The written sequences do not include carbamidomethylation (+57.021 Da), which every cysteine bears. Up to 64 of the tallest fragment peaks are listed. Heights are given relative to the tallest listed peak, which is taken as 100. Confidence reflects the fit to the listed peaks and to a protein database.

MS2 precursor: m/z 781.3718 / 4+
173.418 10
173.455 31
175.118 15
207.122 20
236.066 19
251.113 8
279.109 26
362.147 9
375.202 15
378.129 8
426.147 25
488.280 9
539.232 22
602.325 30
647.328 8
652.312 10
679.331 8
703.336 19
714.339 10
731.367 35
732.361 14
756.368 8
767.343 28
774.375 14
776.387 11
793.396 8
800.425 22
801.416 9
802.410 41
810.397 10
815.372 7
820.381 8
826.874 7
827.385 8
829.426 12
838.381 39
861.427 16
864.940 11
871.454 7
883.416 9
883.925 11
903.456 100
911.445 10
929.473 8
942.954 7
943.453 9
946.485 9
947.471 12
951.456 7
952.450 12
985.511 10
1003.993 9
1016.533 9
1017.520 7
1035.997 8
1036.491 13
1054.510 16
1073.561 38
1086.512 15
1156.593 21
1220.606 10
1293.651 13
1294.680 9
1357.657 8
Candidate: [Acetyl]-DHMILDALTDAYHNIHM[Oxidation]GITAENIAER
Estimated confidence: 80%
Alternative assignments: another sequence or form (20%)
Neutral mass: 3121.458 Da
Interpreted peaks:
m/z 175.12: y1
m/z 375.20: y3
m/z 426.15: b3
m/z 488.28: y4
m/z 539.23: b4
m/z 602.33: y5
m/z 647.33: y12-CH4SO 2+
m/z 652.31: b5
m/z 679.33: y12 2+
m/z 714.34: y6-NH3
m/z 731.37: y6
m/z 767.34: b6
m/z 774.38: b20 3+
m/z 802.41: y7
m/z 820.38: b7-H2O
m/z 826.87: b14 2+
m/z 829.43: y15-CH4SO 2+
m/z 838.38: b7
m/z 861.43: y15 2+
m/z 883.42: b15 2+
m/z 883.93: b15 2+ isotope
m/z 903.46: y8
m/z 942.95: y16 2+
m/z 943.45: y25 3+
m/z 951.46: b8
m/z 1003.99: y18-CH4SO 2+
m/z 1016.53: y9
m/z 1036.00: y18 2+
m/z 1036.49: y18 2+ isotope
m/z 1054.51: y19-CH4SO 2+
m/z 1073.56: y10
m/z 1086.51: y19 2+
m/z 1156.59: y11-CH4SO
m/z 1220.61: y11
m/z 1293.65: y12-CH4SO
m/z 1357.66: y12

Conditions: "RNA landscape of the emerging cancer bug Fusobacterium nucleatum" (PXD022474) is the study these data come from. Source species: Fusobacterium nucleatum subsp. nucleatum ATCC 23726. Sample conditions: strain: ATCC 23726. Enzyme used for proteolysis: trypsin. Precursors were fragmented using HCD; instrument: Orbitrap Fusion.